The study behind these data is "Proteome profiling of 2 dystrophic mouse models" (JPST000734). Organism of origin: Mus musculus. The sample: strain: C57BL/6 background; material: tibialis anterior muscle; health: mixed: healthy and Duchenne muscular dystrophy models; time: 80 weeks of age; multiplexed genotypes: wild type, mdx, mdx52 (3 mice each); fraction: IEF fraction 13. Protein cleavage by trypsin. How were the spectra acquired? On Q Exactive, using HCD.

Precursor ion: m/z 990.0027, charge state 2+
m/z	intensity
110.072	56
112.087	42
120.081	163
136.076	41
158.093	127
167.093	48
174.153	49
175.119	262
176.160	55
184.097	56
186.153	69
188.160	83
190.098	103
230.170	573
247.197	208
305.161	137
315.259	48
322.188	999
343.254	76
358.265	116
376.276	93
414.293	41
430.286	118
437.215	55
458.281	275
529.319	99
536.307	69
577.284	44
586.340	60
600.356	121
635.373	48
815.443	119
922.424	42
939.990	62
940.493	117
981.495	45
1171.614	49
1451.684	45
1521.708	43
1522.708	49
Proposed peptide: [TMT6plex]-K[Succinyl]AGTQIENIEEDFR (probable)
Molecular formula: C82[13C]4H136N21[15N]O31
Mass error: +3.1 ppm
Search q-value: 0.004
Measured neutral mass: 1977.991 Da
What each peak is:
110.072	56	?
112.087	42	imm(R-NH3)
120.081	163	imm(F)
136.076	41	?
158.093	127	y(1)-NH3
167.093	48	?
174.153	49	?
175.119	262	y(1)
176.160	55	?
184.097	56	?
186.153	69	?
188.160	83	?
190.098	103	?
230.170	573	cleaved tag
247.197	208	?
305.161	137	y(2)-NH3
315.259	48	?
322.188	999	y(2)
343.254	76	?
358.265	116	?
376.276	93	?
414.293	41	?
430.286	118	a(1)
437.215	55	y(3)
458.281	275	b(1)
529.319	99	b(2)
536.307	69	?
577.284	44	?
586.340	60	b(3)
600.356	121	?
635.373	48	?
815.443	119	b(5)
922.424	42	y(7)
939.990	62	?
940.493	117	?
981.495	45	prec-NH3^2
1171.614	49	b(8)
1451.684	45	?
1521.708	43	y(13)
1522.708	49	y(13)+i